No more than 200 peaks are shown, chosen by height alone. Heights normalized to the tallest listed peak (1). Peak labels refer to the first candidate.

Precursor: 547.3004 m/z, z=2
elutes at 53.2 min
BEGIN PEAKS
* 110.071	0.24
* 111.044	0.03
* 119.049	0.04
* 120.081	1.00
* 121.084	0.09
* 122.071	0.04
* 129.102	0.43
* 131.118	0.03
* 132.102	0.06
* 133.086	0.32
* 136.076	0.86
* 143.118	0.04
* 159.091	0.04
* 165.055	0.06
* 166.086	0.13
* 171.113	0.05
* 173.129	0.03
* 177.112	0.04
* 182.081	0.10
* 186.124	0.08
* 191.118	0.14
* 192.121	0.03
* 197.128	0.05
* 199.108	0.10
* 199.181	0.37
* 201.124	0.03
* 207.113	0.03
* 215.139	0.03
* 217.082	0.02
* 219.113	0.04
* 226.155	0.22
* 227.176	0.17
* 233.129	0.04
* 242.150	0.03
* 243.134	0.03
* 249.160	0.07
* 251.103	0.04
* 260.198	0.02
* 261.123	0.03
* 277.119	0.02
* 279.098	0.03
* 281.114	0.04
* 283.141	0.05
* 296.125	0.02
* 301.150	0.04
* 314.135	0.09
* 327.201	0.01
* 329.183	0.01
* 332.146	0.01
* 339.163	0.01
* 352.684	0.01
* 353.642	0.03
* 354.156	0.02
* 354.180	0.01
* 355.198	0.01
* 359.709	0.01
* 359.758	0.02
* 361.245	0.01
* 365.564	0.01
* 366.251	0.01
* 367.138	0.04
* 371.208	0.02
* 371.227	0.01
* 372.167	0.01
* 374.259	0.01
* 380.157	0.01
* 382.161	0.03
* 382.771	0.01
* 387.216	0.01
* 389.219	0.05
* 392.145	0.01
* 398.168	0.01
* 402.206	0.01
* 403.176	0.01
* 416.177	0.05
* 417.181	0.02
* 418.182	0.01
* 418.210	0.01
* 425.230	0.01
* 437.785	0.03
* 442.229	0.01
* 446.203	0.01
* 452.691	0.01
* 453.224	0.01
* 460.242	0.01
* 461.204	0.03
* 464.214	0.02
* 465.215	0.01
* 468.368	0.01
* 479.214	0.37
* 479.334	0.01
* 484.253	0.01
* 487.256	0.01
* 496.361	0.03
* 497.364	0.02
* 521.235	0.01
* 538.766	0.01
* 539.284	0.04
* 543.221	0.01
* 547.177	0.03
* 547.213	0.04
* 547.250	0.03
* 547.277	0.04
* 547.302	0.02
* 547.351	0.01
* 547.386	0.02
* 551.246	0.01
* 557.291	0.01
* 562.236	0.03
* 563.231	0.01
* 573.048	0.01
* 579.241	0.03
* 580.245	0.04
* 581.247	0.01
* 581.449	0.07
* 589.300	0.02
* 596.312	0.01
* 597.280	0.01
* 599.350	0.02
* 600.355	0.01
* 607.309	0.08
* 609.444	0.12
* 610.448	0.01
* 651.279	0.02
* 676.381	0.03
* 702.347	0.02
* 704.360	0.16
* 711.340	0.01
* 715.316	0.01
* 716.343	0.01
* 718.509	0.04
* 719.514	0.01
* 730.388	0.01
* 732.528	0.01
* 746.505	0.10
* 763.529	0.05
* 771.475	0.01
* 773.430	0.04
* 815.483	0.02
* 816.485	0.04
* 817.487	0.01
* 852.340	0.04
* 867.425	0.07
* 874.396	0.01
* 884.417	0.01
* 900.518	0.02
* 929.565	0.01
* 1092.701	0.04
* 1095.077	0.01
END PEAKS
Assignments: 166.086 -> y1 | 281.114 -> y2 | 382.161 -> y3 | 479.214 -> y4 | 607.309 -> y5 | 704.360 -> y6 | 352.684 -> y6++ | 867.425 -> y7 | 227.176 -> b2 | 461.204 -> y4-H2O | 589.300 -> y5-H2O | 199.181 -> a2 | 547.302 -> precursor++ | 171.113 -> internal PT-CO | 199.108 -> internal PT | 217.082 -> internal TD | 226.155 -> internal PK | 233.129 -> internal YP-CO | 261.123 -> internal YP | 296.125 -> internal PTD-H2O | 314.135 -> internal PTD | 327.201 -> internal KPT | 389.219 -> internal YPK | 442.229 -> internal KPTD | 539.284 -> internal PKPTD | 120.081 -> F immonium | 136.076 -> Y immonium | 121.084 -> F immonium iso1
Sequence: ILYPKPTDF
Conf.: 99%
Monoisotopic mass: 1092.5855 Da | Share of listed intensity explained: 51% | Bonds covered: 7 of 8 | Organism: Homo sapiens | Observed mass: 1092.586 Da

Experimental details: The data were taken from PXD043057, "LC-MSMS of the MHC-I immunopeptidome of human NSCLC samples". Taxon: Homo sapiens. Undigested sample; no protease applied. Which instrument? orbitrap.